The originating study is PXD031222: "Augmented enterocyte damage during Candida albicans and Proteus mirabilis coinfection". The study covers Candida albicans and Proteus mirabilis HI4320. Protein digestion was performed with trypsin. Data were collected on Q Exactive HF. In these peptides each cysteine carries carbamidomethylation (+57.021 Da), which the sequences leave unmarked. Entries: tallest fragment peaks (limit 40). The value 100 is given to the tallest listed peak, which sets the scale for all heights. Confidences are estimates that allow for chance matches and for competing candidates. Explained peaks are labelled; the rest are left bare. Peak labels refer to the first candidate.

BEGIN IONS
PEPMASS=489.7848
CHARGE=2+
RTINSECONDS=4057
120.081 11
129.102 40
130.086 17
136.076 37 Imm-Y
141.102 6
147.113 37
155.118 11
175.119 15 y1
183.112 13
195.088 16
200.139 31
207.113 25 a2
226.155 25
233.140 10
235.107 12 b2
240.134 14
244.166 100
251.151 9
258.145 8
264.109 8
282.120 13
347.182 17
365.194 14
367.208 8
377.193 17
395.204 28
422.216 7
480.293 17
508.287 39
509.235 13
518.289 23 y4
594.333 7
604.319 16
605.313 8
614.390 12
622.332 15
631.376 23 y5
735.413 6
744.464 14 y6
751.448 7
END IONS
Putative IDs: {"AYIITLER": "98%"}
PTMs: none | Error: +0.5 ppm | Backbone bonds with an ion: 4 of 7 | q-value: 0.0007 | Residues whose order the peaks leave open: A1-Y2, T5-E7